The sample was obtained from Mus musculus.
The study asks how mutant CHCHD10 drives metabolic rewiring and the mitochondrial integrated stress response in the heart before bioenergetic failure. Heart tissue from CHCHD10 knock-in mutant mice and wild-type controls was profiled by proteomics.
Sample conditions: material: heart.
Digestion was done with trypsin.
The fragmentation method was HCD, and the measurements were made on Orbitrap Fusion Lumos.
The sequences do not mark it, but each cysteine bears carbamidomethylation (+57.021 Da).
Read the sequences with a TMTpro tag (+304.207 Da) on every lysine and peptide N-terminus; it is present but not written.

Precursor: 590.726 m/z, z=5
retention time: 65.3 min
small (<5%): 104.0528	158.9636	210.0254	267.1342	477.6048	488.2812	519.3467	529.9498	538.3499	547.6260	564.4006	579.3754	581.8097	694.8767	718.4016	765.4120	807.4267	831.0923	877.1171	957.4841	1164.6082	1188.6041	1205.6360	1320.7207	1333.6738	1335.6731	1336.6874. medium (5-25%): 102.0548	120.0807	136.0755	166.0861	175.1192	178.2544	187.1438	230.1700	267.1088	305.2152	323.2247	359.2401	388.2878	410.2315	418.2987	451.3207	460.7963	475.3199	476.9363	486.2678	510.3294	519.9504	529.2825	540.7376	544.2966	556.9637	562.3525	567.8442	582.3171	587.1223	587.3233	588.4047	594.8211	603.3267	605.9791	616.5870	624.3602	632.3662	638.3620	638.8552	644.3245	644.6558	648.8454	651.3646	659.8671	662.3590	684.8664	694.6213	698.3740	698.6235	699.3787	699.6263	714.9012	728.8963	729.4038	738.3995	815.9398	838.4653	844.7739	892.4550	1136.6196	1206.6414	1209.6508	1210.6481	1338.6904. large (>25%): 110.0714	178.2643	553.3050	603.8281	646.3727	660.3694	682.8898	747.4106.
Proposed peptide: LGLMRDDTLHETEDVKEAIR (confident)
Theoretical neutral mass: 2948.5887 Da | Intensity explained: 60% | Bonds covered: 15 of 19 | Taxon: Mus musculus | Precursor neutral mass: 2948.594 Da
Annotated peaks:
* 660.37 = b9^2
* 110.07 = imm(H)
* 682.89 = y9^2
* 603.83 = b8^2
* 747.41 = y10^2
* 553.31 = b7^2
* 175.12 = y1
* 632.37 = y8^2
* 544.30 = y11^3
* 510.33 = y6^2
* 587.32 = parent-17^5
* 529.28 = b11^3
* 359.24 = y3
* 594.82 = b8-18^2
* 644.66 = b14^3 isotope
* 305.22 = tag ion
* 738.40 = y10-18^2
* 651.36 = b9-18^2
* 729.40 = b10^2 isotope
* 815.94 = y11^2
* 567.84 = y7^2
* 475.32 = b2
* 844.77 = y19^3
* 644.32 = b14^3
* 486.27 = b10^3
* 728.90 = b10^2
* 562.35 = KE internal
* 1206.64 = b8
* 418.30 = b1
* 460.80 = y5^2
* 588.40 = b3
* 605.98 = b13^3
* 267.11 = HE internal
* 102.05 = imm(E)
* 587.12 = parent-18^5
* 104.05 = imm(M)
* 488.28 = y4
* 807.43 = y11-17^2